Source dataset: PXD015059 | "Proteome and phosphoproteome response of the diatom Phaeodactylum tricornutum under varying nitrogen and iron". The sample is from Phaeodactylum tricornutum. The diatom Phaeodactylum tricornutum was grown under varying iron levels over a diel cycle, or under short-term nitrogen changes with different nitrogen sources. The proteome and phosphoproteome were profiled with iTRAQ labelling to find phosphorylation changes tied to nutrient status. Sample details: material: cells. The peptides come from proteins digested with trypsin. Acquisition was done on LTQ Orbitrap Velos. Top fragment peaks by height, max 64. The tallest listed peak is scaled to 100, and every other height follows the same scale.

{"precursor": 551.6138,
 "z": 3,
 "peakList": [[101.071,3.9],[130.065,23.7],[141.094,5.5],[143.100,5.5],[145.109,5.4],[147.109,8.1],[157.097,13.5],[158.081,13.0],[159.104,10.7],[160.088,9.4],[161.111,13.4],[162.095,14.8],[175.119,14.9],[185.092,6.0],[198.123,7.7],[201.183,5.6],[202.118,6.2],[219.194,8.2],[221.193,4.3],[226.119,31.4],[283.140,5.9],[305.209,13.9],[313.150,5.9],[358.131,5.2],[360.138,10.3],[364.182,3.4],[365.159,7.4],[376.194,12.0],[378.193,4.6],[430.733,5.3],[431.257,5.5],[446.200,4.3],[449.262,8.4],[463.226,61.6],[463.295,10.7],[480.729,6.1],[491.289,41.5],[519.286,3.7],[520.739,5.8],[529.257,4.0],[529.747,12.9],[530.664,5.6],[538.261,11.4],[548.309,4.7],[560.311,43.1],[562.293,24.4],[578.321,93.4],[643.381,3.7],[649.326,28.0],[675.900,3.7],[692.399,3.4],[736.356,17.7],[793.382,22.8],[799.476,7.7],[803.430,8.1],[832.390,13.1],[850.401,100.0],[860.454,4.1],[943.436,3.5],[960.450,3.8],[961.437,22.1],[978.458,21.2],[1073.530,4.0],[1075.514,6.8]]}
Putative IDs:
1. (itraq8)-WSPQGGSSVSSNR	0.99
Modifications: an iTRAQ 8-plex tag on the N-terminus; Chemical formula: C62[13C]7H109N22[15N]O24; Precursor error: -1.5 ppm; Share of listed intensity explained: 74%; Backbone bonds with an ion: 11 of 12; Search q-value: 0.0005; Source protein: Uncharacterized protein (PHATRDRAFT_49957, B7GCF7); Location: 306-318; Precursor neutral mass: 1651.820 Da; Residues the ladder does not order: S11-N12
Marked peaks:
* 101.07 = immonium Q
* 157.10 = internal SP-CO
* 175.12 = y1
* 185.09 = internal SP
* 198.12 = internal PQ-CO
* 226.12 = internal PQ
* 283.14 = internal PQG
* 313.15 = internal SPQ
* 376.19 = y3
* 446.20 = y4-NH3
* 463.23 = y4
* 463.30 = a1
* 480.73 = y10-H2O++
* 491.29 = b1
* 529.26 = y11-H2O++
* 529.75 = y11-NH3++
* 538.26 = y11++
* 560.31 = b2-H2O
* 562.29 = y5
* 578.32 = b2
* 649.33 = y6
* 736.36 = y7
* 793.38 = y8
* 803.43 = b4
* 832.39 = y9-H2O
* 850.40 = y9
* 860.45 = b5
* 960.45 = y10-H2O
* 961.44 = y10-NH3
* 978.46 = y10
* 1073.53 = b8-H2O
* 1075.51 = y11